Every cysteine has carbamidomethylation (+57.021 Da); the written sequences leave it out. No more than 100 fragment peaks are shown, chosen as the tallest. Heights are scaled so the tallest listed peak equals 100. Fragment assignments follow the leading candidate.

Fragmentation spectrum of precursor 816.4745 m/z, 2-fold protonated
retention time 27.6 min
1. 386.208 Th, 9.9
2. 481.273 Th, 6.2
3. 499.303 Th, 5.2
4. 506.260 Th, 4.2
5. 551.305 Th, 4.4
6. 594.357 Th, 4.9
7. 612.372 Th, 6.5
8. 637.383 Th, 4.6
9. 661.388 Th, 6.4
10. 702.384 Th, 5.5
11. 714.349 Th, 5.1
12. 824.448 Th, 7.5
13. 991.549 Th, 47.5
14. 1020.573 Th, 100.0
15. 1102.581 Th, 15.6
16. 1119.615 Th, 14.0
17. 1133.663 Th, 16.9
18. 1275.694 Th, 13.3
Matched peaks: 661.39 = y6, 824.45 = y7 +Y, 1020.57 = y9 +PV, 1133.66 = y10 +L, 386.21 = b3 +EKQ, 612.37 = b5 +LL, 481.27 = b4-18, 594.36 = b5-18, 506.26 = internal YTQI, 702.38 = internal PVYTQI
Candidate sequences:
- EKQLLPVYTQIATK - probable, 90%
PTMs: none
Chemical formula: C75H126N18O22
Monoisotopic mass: 1630.9294 Da
Precursor mass error: +3.1 ppm
Matched intensity: 61%
Bond coverage: 5 of 13
Measured neutral mass: 1630.934 Da
Residues whose order the peaks leave open: E1-Q3, P6-V7, T9-K14

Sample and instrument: Organism(s): Arabidopsis thaliana. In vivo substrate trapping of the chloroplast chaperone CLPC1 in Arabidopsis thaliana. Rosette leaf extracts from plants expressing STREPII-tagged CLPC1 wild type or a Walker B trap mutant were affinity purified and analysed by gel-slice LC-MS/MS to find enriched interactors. Experimental condition: material: rosette leaf, StrepTactin affinity eluate. Protease used: trypsin. The instrument used was Q Exactive.